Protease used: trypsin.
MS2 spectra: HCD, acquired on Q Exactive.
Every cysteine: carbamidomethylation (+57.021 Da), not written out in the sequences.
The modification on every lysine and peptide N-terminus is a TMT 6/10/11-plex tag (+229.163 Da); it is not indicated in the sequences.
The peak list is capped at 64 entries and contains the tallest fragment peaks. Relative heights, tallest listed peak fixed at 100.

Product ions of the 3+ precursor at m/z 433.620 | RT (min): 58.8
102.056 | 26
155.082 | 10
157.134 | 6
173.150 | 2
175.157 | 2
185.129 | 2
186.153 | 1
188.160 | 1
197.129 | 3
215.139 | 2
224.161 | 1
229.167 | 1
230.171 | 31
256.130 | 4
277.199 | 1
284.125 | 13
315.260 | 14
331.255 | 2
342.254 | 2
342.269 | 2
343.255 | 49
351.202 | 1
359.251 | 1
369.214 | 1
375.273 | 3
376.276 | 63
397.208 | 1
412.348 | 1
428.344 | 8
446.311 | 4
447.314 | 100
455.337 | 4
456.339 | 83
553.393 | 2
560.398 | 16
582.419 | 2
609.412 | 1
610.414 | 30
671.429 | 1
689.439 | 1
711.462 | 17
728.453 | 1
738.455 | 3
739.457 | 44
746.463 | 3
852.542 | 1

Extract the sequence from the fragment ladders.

In neutral form, the 3+ precursor at m/z 433.620 has a mass of 1297.838 Da.

y ions read from the C-terminal end; the starting point is water plus a proton (19.018):
y1 376.276: +357.258 = K(+229.16)
y2 447.314: +71.038 = A
y3 560.398: +113.084 = L/I
y4 689.439: +129.041 = E
y5 746.463: +57.024 = G
Going from the last y ion to the whole peptide (MH+): 552.38 = a gap (residues unknown)

b series (read from the N-terminus; start 1.007, a proton):
b1 343.255: +342.248 = L/I with the terminal +229.16
b2 456.339: +113.084 = L/I
b3 553.393: +97.054 = P
b4 610.414: +57.021 = G
b5 739.457: +129.043 = E
b6 852.542: +113.085 = L/I
From the end of the b ladder to the whole peptide (MH+, less water): 428.29 = possibly A + K(+229.16) (order not shown)

The peptide LLPGELAK is the match, with a theoretical mass of 1297.838 Da. Telling L from I takes more than these masses.

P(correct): 0.99
Ions assigned:
mz,ion
447.314,y2
456.339,b2
376.276,y1
343.255,b1
739.457,b5
230.171,cleaved tag
610.414,b4
102.056,Imm-E
711.462,a5
560.398,y3
315.260,a1
284.125,int. PGE
155.082,int. PG
428.344,a2
157.134,int. LA-CO
746.463,y5
185.129,int. LA
582.419,a4
553.393,b3
671.429,y4-H2O
397.208,int. LPGE
728.453,y5-H2O
224.161,y2++
689.439,y4
359.251,y1-NH3
852.542,b6